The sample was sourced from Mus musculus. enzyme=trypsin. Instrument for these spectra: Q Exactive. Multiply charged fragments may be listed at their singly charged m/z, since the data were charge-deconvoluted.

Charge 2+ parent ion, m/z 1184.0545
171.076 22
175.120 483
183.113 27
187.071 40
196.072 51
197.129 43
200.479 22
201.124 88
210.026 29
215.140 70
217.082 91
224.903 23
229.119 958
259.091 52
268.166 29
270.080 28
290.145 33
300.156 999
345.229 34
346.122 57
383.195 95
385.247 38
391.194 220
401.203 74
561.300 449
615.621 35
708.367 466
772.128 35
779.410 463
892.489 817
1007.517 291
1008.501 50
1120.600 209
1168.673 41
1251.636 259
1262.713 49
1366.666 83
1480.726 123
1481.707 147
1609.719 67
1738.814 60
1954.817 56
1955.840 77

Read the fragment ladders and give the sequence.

Charge 2+ and m/z 1184.0545 put the neutral mass of the precursor at 2366.094 Da.

Here is the y series, read from the C-terminus and starting from water plus a proton (19.018):
y1 175.120: +156.102 = R
y2 290.145: +115.025 = D
y3 391.194: +101.049 = T
y5 561.300: +170.106 = a gap (could be A + V, or G + L/I, in either order)
y6 708.367: +147.067 = F
y7 779.410: +71.043 = A
y8 892.489: +113.079 = L/I
y9 1007.517: +115.028 = D
y10 1120.600: +113.083 = L/I
y11 1251.636: +131.036 = M
y12 1366.666: +115.030 = D
y13 1480.726: +114.060 = N
y15 1738.814: +258.088 = tentatively E + E
Subtracting the last y ion from MH+: 628.29 = residues not identified by this step

The b ladder begins at 1.007 (a proton) and is read from the N-terminus:
b2 229.119: +228.112 = a gap (could be D + L/I, or E + V, or M + P, in either order)
b3 300.156: +71.037 = A

Between the cleavages of b 300.156 and y 1738.814, by the precursor mass: 329.14 = residues not identified by this step

Partial sequence: {228.112}A{329.14}{258.088}NDMLDLAF{170.106}TDR. Read L as L or I.

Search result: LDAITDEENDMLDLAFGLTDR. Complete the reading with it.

LD accounts for the 228.112 gap (calc. 228.111).
ITD accounts for the 329.14 gap (calc. 329.159).
EE accounts for the 258.088 gap (calc. 258.085).
GL accounts for the 170.106 gap (calc. 170.106).
Peptide mass: 2366.095 Da (calculated).

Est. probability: 0.95
Peak identities: y1 at 175.120, internal DA at 187.071, internal IT-H2O at 197.129, a2 at 201.124, internal IT at 215.140, internal TD at 217.082, b2 at 229.119, internal EE at 259.091, y2 at 290.145, b3 at 300.156, internal TDE at 346.122, y3 at 391.194, internal DAIT at 401.203, y5 at 561.300, y6 at 708.367, y7 at 779.410, y8 at 892.489, y9 at 1007.517, y10 at 1120.600, y11 at 1251.636, y12 at 1366.666, y13 at 1480.726, y15 at 1738.814